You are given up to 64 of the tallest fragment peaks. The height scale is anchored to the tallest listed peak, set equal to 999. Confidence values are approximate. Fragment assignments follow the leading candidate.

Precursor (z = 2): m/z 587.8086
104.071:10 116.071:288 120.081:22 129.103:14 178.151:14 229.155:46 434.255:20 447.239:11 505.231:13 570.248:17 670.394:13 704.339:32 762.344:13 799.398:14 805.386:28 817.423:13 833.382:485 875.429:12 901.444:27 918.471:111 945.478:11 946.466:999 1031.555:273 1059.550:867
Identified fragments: 116.07 is y1+, 229.16 is y2+, 704.34 is b6+, 833.38 is b7+, 946.47 is b8+, 1059.55 is b9+, 805.39 is a7+, 918.47 is a8+, 1031.56 is a9+, 120.08 is Imm-F
Proposed peptides:
#1 AEREAFELLP - very likely
Mass error: -0.3 ppm
Share of listed intensity explained: 94%
Bonds covered: 4 of 9
Observed mass: 1173.603 Da
Residues whose order the peaks leave open: A1-F6

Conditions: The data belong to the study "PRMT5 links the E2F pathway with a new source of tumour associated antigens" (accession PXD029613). Taxon: Homo sapiens. Sample details: strain: HCT116; material: colon cancer cells. Was there a digestion step? No, the peptides were measured without protease treatment. Mass spectrometer: Orbitrap Fusion Lumos.